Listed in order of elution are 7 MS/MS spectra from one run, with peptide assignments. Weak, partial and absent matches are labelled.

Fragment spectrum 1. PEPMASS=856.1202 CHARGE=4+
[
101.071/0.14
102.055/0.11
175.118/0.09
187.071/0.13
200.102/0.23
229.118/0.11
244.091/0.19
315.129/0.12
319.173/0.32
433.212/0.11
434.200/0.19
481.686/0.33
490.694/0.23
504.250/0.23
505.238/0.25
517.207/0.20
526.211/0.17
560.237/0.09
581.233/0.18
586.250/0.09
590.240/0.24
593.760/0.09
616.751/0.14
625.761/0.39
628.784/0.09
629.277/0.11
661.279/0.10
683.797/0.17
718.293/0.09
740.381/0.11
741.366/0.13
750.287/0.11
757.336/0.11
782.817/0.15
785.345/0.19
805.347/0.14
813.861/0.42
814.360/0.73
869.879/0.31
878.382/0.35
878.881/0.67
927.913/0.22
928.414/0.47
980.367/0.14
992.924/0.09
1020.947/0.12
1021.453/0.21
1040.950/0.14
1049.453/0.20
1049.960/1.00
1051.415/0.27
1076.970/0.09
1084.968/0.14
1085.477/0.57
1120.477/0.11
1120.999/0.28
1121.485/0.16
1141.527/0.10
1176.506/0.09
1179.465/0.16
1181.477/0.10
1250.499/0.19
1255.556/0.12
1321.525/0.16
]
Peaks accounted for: 175.118 = y1 +R, 319.173 = y3 +GS, 433.212 = y4 +N, 504.250 = y5 +A, 740.381 = y7 +HV, 1141.527 = y12, 1255.556 = y13 +N, 785.345 = y16²⁺ +GEQ, 813.861 = y17²⁺ +G, 878.382 = y18²⁺ +E, 927.913 = y19²⁺ +V, 1020.947 = y21²⁺ +GE, 1049.453 = y22²⁺ +G, 1084.968 = y23²⁺ +A, 1120.477 = y24²⁺ +A, 750.287 = b6, 980.367 = b8 +ET, 490.694 = b8²⁺, 1051.415 = b9 +A, 526.211 = b9²⁺, 1179.465 = b10 +Q, 590.240 = b10²⁺, 1250.499 = b11 +A, 625.761 = b11²⁺, 1321.525 = b12 +A, 661.279 = b12²⁺, 718.293 = b14²⁺ +GG, 782.817 = b15²⁺ +E, 505.238 = y10-H2O²⁺, 683.797 = y14-NH3²⁺, 805.347 = y17-NH3²⁺, 869.879 = y18-NH3²⁺, 1040.950 = y22-NH3²⁺, 481.686 = b8-H2O²⁺, 517.207 = b9-H2O²⁺, 581.233 = b10-H2O²⁺, 616.751 = b11-H2O²⁺, 187.071 = int(DA), 200.102 = int(AQ), 229.118 = int(EV), 244.091 = int(GGE), 315.129 = int(GEQ), 101.071 = immonium Q, 102.055 = immonium E, 814.360 = y17²⁺ iso1, 878.881 = y18²⁺ iso1, 928.414 = y19²⁺ iso1, 1021.453 = y21²⁺ iso1, 1049.960 = y22²⁺ iso1, 1085.477 = y23²⁺ iso1
Proposed sequence: MRDAEM(ox)ETAQAAGGEVEGGEQNGGSAEHVANGSR with an M+3 precursor
Confidence: 55%
Competing matches: M(ox)RDAEMETAQAAGGEVEGGEQNGGSAEHVANGSR with an M+3 precursor [25%]; MRDAEM(ox)ETAQAAGGEVEGGEQN(deam)GGSAEHVANGSR with an M+2 precursor [15%]

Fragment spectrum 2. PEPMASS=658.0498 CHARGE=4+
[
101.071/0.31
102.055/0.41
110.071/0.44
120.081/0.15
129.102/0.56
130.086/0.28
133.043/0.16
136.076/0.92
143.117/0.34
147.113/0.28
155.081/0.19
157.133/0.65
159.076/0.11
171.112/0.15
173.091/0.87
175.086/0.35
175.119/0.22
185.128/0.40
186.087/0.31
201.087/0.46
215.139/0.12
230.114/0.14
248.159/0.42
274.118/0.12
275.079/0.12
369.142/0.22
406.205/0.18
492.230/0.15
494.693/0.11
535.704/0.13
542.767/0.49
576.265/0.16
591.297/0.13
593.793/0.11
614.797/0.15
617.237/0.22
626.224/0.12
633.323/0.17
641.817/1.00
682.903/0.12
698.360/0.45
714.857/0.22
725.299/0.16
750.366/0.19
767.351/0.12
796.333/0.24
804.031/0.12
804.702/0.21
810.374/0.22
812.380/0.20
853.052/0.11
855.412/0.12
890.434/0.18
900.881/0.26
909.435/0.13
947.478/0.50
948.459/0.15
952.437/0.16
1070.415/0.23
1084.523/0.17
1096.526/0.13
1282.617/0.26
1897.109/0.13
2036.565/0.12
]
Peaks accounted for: 147.113 = y1 +K, 248.159 = y2 +T, 492.230 = y4 +DE, 591.297 = y5 +V, 890.434 = y8 +PTT, 947.478 = y9 +G, 1084.523 = y10 +H, 542.767 = y10²⁺, 1282.617 = y12 +PT, 641.817 = y12²⁺, 698.360 = y13²⁺ +L, 952.437 = y17²⁺, 767.351 = y20³⁺ +C(cam)HV, 853.052 = y22³⁺ +EQ, 201.087 = b2 +AE, 626.224 = b5 +QC(cam)H, 725.299 = b6 +V, 796.333 = b7 +A, 1070.415 = b9 +C(cam)N, 535.704 = b9²⁺, 617.237 = b10²⁺ +Y, 129.102 = y1-H2O, 130.086 = y1-NH3, 173.091 = a2, 143.117 = int(VA-CO), 155.081 = int(GP), 171.112 = int(VA), 275.079 = int(C(cam)N), 101.071 = immonium Q, 102.055 = immonium E, 110.071 = immonium H, 133.043 = immonium C(cam), 136.076 = immonium Y
Proposed sequence: AEQC(cam)HVAC(cam)NYLPTHGPTTVDETK with an M+1 precursor
Confidence: 99%
Chemical formula: C110H170N32O39S2
Order taken from the database: C4-H5, C8-N9, P12-T13, P16-T18, D20-E21

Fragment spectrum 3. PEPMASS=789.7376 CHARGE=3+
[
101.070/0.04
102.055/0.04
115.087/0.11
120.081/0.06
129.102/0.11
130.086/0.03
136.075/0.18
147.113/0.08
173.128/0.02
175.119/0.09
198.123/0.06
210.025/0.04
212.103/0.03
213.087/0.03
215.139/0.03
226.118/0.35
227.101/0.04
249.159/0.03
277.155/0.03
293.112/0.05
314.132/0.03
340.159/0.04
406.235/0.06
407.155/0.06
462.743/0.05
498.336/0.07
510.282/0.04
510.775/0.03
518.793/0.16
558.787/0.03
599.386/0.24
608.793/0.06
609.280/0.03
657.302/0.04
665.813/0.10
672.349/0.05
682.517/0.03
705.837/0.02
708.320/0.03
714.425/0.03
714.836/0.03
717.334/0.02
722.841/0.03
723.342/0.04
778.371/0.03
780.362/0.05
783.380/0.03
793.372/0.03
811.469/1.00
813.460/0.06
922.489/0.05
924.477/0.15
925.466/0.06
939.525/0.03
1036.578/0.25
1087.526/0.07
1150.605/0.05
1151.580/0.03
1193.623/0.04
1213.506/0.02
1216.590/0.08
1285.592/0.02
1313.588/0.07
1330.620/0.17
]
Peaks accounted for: 175.119 = y1 +R, 498.336 = y4 +PLL, 599.386 = y5 +T, 714.425 = y6 +D, 811.469 = y7 +P, 406.235 = y7²⁺, 939.525 = y8 +Q, 1036.578 = y9 +P, 518.793 = y9²⁺, 1150.605 = y10 +N, 924.477 = b8, 462.743 = b8²⁺, 1087.526 = b9 +Y, 1216.590 = b10 +E, 608.793 = b10²⁺, 1330.620 = b11 +N, 665.813 = b11²⁺, 778.371 = b13²⁺ +PQ, 922.489 = y8-NH3, 510.282 = y9-NH3²⁺, 226.118 = b2-H2O, 227.101 = b2-NH3, 793.372 = b7-H2O, 1313.588 = b11-NH3, 657.302 = b11-NH3²⁺, 705.837 = b12-NH3²⁺, 212.103 = int(NP), 213.087 = int(PD), 215.139 = int(TI), 249.159 = int(IY-CO), 277.155 = int(IY), 293.112 = int(YE), 314.132 = int(PDT), 340.159 = int(NPQ), 407.155 = int(YEN), 101.070 = immonium Q, 102.055 = immonium E, 136.075 = immonium Y
Proposed sequence: DKEHSTIIYENPQPDTPLLR with an M+1 precursor
Confidence: 99%
Chemical formula: C104H164N28O35
Order taken from the database: D1-I8, P17-L19

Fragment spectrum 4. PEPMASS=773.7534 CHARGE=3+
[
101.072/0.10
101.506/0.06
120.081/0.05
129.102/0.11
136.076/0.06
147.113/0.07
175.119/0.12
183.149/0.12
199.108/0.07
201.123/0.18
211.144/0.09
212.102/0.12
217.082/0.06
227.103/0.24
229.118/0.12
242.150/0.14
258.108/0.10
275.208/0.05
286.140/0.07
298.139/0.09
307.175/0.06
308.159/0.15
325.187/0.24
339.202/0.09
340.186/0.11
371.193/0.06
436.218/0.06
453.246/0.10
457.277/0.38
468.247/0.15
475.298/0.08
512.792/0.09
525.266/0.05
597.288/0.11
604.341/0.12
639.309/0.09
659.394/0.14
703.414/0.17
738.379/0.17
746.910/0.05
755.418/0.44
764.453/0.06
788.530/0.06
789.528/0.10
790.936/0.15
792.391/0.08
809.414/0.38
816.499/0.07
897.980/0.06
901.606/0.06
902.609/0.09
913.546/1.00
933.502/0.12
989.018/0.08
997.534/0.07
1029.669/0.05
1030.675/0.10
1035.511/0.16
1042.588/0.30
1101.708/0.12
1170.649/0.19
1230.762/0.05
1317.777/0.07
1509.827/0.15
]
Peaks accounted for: 175.119 = y1 +R, 475.298 = y4 +ATK, 604.341 = y5 +E, 703.414 = y6 +V, 816.499 = y7 +I, 913.546 = y8 +P, 457.277 = y8²⁺, 1042.588 = y9 +E, 1170.649 = y10 +Q, 1509.827 = y13 +PEL, 755.418 = y13²⁺, 790.936 = y14²⁺ +A, 897.980 = y16²⁺ +DV, 933.502 = y17²⁺ +A, 997.534 = y18²⁺ +Q, 212.102 = b2 +NP, 325.187 = b3 +L, 453.246 = b4 +Q, 639.309 = b6 +AD, 738.379 = b7 +V, 809.414 = b8 +A, 1035.511 = b10 +PE, 512.792 = y9-H2O²⁺, 746.910 = y13-NH3²⁺, 989.018 = y18-NH3²⁺, 307.175 = b3-H2O, 308.159 = b3-NH3, 436.218 = b4-NH3, 792.391 = b8-NH3, 183.149 = int(PL-CO), 199.108 = int(PE-CO), 201.123 = int(VE-CO), 211.144 = int(PL), 227.103 = int(PE), 229.118 = int(VE), 242.150 = int(LQ), 258.108 = int(QE), 286.140 = int(ADV), 298.139 = int(APE), 339.202 = int(PLQ), 340.186 = int(PEL), 371.193 = int(ELQ), 468.247 = int(PELQ), 525.266 = int(PLQAD), 597.288 = int(PELQE), 101.072 = immonium Q
Proposed sequence: NPLQADVAPELQEPIVEATKR with an M+1 precursor
Confidence: 99%
Chemical formula: C101H168N28O34
Order taken from the database: N1-P2, P9-E10, A18-K20

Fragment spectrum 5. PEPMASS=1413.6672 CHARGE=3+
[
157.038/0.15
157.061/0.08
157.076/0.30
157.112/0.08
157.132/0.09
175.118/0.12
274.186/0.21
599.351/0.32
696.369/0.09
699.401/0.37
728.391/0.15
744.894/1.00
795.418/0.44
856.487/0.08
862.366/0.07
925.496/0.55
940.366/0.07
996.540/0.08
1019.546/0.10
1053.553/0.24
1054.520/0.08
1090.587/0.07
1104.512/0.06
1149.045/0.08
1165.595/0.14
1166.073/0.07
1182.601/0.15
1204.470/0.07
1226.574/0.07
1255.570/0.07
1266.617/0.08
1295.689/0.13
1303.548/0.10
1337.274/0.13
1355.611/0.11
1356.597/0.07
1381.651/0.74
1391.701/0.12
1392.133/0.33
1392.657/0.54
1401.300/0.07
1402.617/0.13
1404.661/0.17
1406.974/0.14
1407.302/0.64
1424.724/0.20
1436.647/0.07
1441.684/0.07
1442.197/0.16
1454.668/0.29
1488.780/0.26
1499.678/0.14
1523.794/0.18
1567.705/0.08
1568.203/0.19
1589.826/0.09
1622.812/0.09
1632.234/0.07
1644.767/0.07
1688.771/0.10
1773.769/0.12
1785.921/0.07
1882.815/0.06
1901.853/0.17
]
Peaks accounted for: 175.118 = y1 +R, 274.186 = y2 +V, 599.351 = y5 +PVE, 728.391 = y6 +E, 856.487 = y7 +K, 1019.546 = y8 +Y, 1090.587 = y9 +A, 696.369 = y12²⁺ +PGF, 1488.780 = y13 +P, 744.894 = y13²⁺, 1589.826 = y14 +T, 795.418 = y14²⁺, 1104.512 = y20²⁺, 1441.684 = y26²⁺, 862.366 = b9, 1355.611 = b13, 1454.668 = b14 +V, 1436.647 = b14-H2O, 1406.974 = precursor-H2O³⁺, 1407.302 = precursor-NH3³⁺, 1442.197 = y26²⁺ iso1
Proposed sequence: EVSSASSDVIQHDVPTTFETSGEEDTPPGFAYKEPVEVR with an M+2 precursor
Confidence: 90%
Chemical formula: C184H278N46O69
Order taken from the database: E1-V9, I10-D13, P15-E19, T20-D25, P28-F30, P35-E37

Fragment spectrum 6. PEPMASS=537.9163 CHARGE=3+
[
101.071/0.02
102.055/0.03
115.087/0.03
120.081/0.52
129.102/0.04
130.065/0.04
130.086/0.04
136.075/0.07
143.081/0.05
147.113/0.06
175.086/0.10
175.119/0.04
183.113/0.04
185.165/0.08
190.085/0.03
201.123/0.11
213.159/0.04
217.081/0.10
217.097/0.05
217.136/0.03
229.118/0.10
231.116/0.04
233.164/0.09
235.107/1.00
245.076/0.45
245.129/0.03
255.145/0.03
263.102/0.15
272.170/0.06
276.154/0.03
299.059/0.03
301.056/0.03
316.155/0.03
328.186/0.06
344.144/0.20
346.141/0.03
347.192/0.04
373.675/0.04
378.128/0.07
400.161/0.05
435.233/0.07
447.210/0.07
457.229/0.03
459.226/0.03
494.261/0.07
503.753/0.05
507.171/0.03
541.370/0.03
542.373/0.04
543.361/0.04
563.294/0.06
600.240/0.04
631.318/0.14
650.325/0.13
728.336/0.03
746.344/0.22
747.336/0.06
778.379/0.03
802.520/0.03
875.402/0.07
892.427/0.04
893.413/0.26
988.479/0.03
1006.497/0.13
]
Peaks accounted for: 147.113 = y1 +K, 276.154 = y2 +E, 347.192 = y3 +A, 494.261 = y4 +F, 631.318 = y5 +H, 746.344 = y6 +N(deam), 373.675 = y6²⁺, 893.413 = y7 +F, 447.210 = y7²⁺, 1006.497 = y8 +L, 503.753 = y8²⁺, 263.102 = b2 +DF, 378.128 = b3 +D, 507.171 = b4 +E, 129.102 = y1-H2O, 130.086 = y1-NH3, 728.336 = y6-H2O, 875.402 = y7-H2O, 988.479 = y8-H2O, 235.107 = a2, 185.165 = int(VL-CO), 201.123 = int(EV-CO), 213.159 = int(VL), 217.081 = int(DE-CO), 229.118 = int(EV), 245.076 = int(DE), 344.144 = int(DEV), 400.161 = int(FN(deam)H), 457.229 = int(DEVL), 102.055 = immonium E, 120.081 = immonium F
Proposed sequence: DFDEVLFN(deam)HFAEK
Confidence: 99%
Chemical formula: C75H102N16O24
Order taken from the database: D1-F2

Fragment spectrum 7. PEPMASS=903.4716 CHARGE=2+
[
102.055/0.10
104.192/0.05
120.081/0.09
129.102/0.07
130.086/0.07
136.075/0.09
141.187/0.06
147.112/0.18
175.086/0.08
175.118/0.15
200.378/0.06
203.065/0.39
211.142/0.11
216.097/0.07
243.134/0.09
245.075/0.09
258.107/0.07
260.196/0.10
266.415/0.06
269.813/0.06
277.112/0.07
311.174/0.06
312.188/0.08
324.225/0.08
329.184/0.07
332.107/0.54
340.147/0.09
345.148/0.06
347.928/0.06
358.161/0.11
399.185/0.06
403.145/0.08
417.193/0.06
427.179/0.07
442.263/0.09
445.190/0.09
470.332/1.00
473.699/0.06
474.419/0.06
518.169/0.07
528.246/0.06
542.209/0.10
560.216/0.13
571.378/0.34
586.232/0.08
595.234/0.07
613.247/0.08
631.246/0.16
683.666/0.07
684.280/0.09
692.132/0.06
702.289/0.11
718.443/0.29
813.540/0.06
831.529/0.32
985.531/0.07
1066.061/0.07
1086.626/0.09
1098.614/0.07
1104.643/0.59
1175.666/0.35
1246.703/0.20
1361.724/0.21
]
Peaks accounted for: 147.112 = y1 +K, 260.196 = y2 +L, 470.332 = y4 +PL, 571.378 = y5 +T, 718.443 = y6 +F, 831.529 = y7 +L, 1104.643 = y9 +W(ox)A, 1175.666 = y10 +A, 1246.703 = y11 +A, 1361.724 = y12 +D, 203.065 = b2 +SD, 332.107 = b3 +E, 445.190 = b4 +L, 560.216 = b5 +D, 631.246 = b6 +A, 702.289 = b7 +A, 129.102 = y1-H2O, 130.086 = y1-NH3, 1086.626 = y9-H2O, 427.179 = b4-H2O, 542.209 = b5-H2O, 613.247 = b6-H2O, 684.280 = b7-H2O, 417.193 = a4, 211.142 = int(PL), 243.134 = int(EL), 245.075 = int(DE), 258.107 = int(DAA), 312.188 = int(TPL), 324.225 = int(PLL), 340.147 = int(DEL-H2O), 358.161 = int(DEL), 102.055 = immonium E, 120.081 = immonium F
Proposed sequence: SDELDAAW(ox)ALFTPLLK
Confidence: 75%
Competing matches: something unlisted [25%]

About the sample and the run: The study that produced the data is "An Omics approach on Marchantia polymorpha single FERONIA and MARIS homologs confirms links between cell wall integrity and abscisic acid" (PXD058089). The sample under study is from Marchantia polymorpha. Conditions of this sample: run type: fraction series; material: thallus with rhizoids; pooled conditions: Tak-1, Tak-2, Mpfer-1, Mpmri-1; extract: strong cation exchange fractionation; fraction: SCX fraction 7. Proteins were digested with trypsin. Instrument: Q Exactive Plus, HCD.